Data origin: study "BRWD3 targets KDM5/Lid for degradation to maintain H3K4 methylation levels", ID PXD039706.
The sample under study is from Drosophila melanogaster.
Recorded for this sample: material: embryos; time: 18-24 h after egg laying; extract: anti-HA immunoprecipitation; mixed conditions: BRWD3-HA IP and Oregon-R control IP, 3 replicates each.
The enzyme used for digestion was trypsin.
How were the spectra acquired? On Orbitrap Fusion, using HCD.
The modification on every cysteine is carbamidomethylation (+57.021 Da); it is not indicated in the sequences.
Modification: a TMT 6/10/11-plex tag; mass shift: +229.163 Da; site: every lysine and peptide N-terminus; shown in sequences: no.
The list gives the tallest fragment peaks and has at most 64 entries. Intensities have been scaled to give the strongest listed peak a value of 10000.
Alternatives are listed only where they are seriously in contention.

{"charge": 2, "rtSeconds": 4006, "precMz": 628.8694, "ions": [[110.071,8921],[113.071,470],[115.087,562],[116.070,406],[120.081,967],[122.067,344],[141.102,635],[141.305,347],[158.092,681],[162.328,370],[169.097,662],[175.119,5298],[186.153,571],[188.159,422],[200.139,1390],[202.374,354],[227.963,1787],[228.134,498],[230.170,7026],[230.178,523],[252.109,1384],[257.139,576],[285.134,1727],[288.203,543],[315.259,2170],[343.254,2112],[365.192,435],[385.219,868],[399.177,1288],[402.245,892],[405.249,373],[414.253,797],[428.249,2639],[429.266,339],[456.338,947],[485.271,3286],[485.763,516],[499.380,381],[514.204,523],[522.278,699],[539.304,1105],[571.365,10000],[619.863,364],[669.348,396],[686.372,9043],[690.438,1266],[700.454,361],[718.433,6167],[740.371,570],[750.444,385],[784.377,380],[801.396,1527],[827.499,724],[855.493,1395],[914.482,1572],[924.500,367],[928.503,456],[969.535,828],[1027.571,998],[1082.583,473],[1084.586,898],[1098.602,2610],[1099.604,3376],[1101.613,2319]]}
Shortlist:
1. LLDFHNIR | 99%
Formula: C55[13C]4H94N15[15N]O14
Calculated mass: 1255.7240 Da
Mass error: +0.2 ppm
Matched intensity: 78%
Cleavages seen: 7 of 7
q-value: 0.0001
Protein's organism: Drosophila melanogaster
Observed mass: 1255.724 Da
Order not shown by the fragments: none
Explained peaks: imm. H = 110.071; imm. F = 120.081; y1-NH3 = 158.092; y1 = 175.119; int NI-CO = 200.139; int NI = 228.134; whole tag = 230.170; int HN = 252.109; int FH-CO = 257.139; int FH = 285.134; y2 = 288.203; a1 = 315.259; b1 = 343.254; int HNI = 365.192; y3-NH3 = 385.219; int FHN = 399.177; y3 = 402.245; b5++ = 428.249; b2 = 456.338; b6++ = 485.271; int DFHN = 514.204; y4-NH3 = 522.278; y4 = 539.304; b3 = 571.365; p-H2O++ = 619.863; y5-NH3 = 669.348; y5 = 686.372; a4 = 690.438; b4 = 718.433; y6-NH3 = 784.377; y6 = 801.396; a5 = 827.499; b5 = 855.493; y7 = 914.482; b6 = 969.535